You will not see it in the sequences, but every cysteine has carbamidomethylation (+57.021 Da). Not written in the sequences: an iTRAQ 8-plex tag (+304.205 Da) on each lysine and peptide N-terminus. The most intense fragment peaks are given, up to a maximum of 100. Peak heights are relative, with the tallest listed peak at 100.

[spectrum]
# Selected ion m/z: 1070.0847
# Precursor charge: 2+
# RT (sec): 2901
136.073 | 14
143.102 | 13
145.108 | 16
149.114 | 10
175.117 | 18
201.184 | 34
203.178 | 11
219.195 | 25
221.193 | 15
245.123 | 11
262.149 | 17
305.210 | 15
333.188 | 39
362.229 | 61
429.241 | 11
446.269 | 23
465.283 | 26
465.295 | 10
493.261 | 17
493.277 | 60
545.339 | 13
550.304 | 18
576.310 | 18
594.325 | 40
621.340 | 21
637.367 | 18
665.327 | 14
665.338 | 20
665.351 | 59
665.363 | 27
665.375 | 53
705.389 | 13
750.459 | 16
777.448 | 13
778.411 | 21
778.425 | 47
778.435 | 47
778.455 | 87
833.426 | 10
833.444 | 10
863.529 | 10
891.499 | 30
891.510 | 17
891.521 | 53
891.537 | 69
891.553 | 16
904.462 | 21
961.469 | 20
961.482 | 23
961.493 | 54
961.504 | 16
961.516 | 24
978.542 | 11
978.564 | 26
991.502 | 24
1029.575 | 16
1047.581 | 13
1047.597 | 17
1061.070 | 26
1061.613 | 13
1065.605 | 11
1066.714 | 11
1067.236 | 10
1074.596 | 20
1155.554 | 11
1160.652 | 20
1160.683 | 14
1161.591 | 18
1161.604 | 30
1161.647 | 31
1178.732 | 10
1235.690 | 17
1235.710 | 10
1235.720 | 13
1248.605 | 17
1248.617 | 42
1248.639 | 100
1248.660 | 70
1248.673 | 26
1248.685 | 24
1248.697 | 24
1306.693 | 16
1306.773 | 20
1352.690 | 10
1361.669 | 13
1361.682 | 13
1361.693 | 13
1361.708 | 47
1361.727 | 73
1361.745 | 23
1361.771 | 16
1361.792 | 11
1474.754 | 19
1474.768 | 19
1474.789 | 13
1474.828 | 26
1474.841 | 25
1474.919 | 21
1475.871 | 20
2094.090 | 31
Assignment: GMTALLSSLGAQCVIASR
Confidence in the match: 99%
Modifications: only the fixed ones | Molecular formula: C83[13C]7H159N26[15N]O28S2 | Monoisotopic mass: 2138.1494 Da | Precursor mass error: +2.5 ppm | Bonds covered: 16 of 17 | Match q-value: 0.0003 | Stretches of unproven order: Q12-C13
Ions assigned: 1248.639 [y12], 1361.727 [y13], 362.229 [b1], 493.277 [b2], 961.493 [y9], 891.521 [b6], 778.435 [b5], 594.325 [b3], 333.188 [y3], 1161.604 [y11], 665.363 [b4], 978.564 [b7], 1061.070 [parent-H2O^2], 465.283 [a2], 446.269 [y4], 904.462 [y8], 1160.652 [b9-H2O], 175.117 [y1], 576.310 [b3-H2O], 637.367 [a4], 262.149 [y2], 1235.690 [b10], 305.210 [whole tag], 545.339 [y5], 1047.581 [b8-H2O], 1474.789 [y14], 245.123 [y2-NH3], 1065.605 [b8], 429.241 [y4-NH3], 833.426 [y7], 863.529 [a6]

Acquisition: Derived from Felis catus. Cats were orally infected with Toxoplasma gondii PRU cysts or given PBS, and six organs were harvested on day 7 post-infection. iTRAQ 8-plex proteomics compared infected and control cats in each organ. Recorded for this sample: time: 7 days post-infection. The enzyme used for digestion was trypsin. Run on TripleTOF 5600.